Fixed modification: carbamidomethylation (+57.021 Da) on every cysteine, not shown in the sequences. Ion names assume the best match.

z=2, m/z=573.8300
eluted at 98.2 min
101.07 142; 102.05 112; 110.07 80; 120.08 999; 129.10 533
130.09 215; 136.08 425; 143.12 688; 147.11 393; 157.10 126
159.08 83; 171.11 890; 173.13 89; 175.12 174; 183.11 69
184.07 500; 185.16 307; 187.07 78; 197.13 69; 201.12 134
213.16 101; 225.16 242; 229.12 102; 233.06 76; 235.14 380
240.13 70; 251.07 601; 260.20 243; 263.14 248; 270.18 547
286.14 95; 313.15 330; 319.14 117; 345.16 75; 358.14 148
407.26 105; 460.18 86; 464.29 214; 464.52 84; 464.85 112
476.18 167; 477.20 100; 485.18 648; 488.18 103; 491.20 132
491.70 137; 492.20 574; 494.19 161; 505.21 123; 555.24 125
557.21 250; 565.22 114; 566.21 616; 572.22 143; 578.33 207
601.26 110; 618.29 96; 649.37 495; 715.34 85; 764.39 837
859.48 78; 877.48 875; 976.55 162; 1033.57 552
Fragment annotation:
y(1) +K	147.11
y(2) +I	260.20
y(3) +F	407.26
y(4) +G	464.29
y(5) +N	578.33
y(6) +A	649.37
y(7) +D	764.39
y(8) +L	877.48
y(9) +V	976.55
y(10) +G	1033.57
b(2) +IG	171.11
b(3) +V	270.18
y(1)-H2O	129.10
y(1)-NH3	130.09
a(2)	143.12
internal GV	157.10
internal DA-CO	159.08
internal VL-CO	185.16
internal DA	187.07
internal LD-CO	201.12
internal VL	213.16
internal LD	229.12
internal NGF	319.14
internal DANG	358.14
F immonium	120.08
Likeliest peptide: IGVLDANGFIK
Estimated probability: 0.99
Mods: none | Explained intensity: 54% | Backbone bonds with an ion: 10 of 10 | Protein: Uncharacterized protein (D9Q98_001893, A0A9D4TV66) | Residues: 343-353 | Species: Chlorella vulgaris | Measured neutral mass: 1145.645 Da | Order not shown by the fragments: none

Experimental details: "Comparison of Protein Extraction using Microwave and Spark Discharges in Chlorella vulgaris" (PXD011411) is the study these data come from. Sampled organism(s): Chlorella vulgaris. Sample conditions: material: whole cells; treatment: spark discharge; extract: pellet; time: directly processed. The peptides result from digestion with trypsin. The mass spectrometer used was Q Exactive, with HCD as the fragmentation method.